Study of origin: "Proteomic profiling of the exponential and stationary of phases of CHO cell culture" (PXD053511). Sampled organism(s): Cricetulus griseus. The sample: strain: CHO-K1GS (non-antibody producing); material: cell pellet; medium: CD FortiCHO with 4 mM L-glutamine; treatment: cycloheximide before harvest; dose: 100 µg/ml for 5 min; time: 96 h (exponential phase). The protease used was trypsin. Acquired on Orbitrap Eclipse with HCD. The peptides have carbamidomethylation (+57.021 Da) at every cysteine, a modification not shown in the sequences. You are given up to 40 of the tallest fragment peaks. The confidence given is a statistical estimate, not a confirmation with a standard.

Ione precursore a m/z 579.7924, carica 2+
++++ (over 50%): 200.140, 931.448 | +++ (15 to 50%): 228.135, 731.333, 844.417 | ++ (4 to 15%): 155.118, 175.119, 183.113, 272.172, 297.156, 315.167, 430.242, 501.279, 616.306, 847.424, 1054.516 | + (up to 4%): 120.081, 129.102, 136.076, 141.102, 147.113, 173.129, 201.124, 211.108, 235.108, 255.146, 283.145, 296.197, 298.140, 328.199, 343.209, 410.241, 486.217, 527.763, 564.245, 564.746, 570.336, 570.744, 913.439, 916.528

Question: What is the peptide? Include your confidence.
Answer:
- NISLDDASAPR	0.99

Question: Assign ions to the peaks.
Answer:
y9 931.448
a2 200.140
y7 731.333
b2 228.135
y8 844.417
y5 501.279
y6 616.306
IS-18 internal 183.113
b3-18 297.156
b3 315.167
y4 430.242
y1 175.119
y2 272.172
IS-28 internal 173.129
y9-18 913.439
IS internal 201.124
y3 343.209
y2-17 255.146
b2-17 211.108
b3-17 298.140
b4-18 410.241